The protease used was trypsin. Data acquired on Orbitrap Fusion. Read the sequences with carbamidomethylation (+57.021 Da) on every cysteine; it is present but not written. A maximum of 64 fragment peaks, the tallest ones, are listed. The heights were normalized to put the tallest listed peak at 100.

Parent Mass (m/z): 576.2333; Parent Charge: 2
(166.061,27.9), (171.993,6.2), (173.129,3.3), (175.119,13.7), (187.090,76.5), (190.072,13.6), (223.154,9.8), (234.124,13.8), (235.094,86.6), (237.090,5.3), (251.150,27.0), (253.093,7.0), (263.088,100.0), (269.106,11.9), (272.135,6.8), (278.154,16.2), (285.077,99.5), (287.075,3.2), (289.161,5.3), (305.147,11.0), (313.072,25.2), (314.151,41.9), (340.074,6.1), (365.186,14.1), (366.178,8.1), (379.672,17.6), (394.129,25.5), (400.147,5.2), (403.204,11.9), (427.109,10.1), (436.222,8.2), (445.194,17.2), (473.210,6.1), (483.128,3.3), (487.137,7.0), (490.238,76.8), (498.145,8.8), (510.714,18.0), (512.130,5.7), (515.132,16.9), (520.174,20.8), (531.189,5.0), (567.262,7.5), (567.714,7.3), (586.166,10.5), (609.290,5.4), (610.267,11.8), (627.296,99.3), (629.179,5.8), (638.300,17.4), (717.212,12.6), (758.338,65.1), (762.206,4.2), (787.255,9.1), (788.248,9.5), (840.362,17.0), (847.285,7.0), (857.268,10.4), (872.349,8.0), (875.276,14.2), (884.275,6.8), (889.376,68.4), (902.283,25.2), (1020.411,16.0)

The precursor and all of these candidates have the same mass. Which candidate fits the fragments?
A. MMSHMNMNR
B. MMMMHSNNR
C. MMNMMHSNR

Pick B, MMMMHSNNR.

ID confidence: confident
Ion assignments: 175.119 -> y1, 289.161 -> y2, 403.204 -> y3, 490.238 -> y4, 627.296 -> y5, 314.151 -> y5(2+), 758.338 -> y6, 379.672 -> y6(2+), 889.376 -> y7, 445.194 -> y7(2+), 1020.411 -> y8, 510.714 -> y8(2+), 263.088 -> b2, 394.129 -> b3, 272.135 -> y2-NH3, 473.210 -> y4-NH3, 609.290 -> y5-H2O, 610.267 -> y5-NH3, 305.147 -> y5-H2O(2+), 872.349 -> y7-NH3, 235.094 -> a2, 567.714 -> precursor-NH3(2+), 269.106 -> internal MH, 400.147 -> internal MMH, 531.189 -> internal MMMH